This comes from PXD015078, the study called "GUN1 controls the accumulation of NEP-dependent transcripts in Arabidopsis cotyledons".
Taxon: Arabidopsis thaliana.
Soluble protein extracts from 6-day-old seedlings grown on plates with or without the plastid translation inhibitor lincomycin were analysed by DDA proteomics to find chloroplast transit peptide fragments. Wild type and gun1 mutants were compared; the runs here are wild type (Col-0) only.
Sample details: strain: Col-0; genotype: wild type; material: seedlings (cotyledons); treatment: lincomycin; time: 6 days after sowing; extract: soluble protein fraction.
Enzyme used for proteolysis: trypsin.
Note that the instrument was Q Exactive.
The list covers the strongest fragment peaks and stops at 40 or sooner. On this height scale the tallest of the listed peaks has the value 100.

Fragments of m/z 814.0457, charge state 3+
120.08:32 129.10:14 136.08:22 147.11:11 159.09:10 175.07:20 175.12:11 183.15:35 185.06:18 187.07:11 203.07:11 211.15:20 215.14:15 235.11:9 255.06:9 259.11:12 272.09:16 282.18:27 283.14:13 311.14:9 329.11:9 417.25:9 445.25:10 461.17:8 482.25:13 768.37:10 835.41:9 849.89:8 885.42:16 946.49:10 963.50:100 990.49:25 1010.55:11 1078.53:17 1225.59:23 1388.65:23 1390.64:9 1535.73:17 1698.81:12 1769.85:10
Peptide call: DSSGNPIAYFYFDPYSRPSEK, 99%
Modifications: none | Formula: C112H154N26O36 | Explained intensity: 85% | Bonds covered: 10 of 20
Labelled peaks: 120.08 (immonium F), 129.10 (y(1)-H2O+), 136.08 (immonium Y), 147.11 (y(1)+), 175.07 (a(2)+), 183.15 (internal-PI-CO), 185.06 (b(2)-H2O+), 203.07 (b(2)+), 211.15 (internal-PI), 235.11 (internal-AY), 259.11 (internal-SGN), 272.09 (b(3)-H2O+), 282.18 (internal-PIA), 283.14 (internal-YF-CO), 311.14 (internal-YF), 329.11 (b(4)-H2O+), 445.25 (internal-PIAY), 461.17 (b(5)+), 482.25 (y(8)++), 768.37 (y(12)++), 849.89 (y(13)++), 885.42 (y(14)++), 963.50 (y(8)+), 990.49 (y(16)++), 1078.53 (y(9)+), 1225.59 (y(10)+), 1388.65 (y(11)+), 1535.73 (y(12)+), 1698.81 (y(13)+), 1769.85 (y(14)+)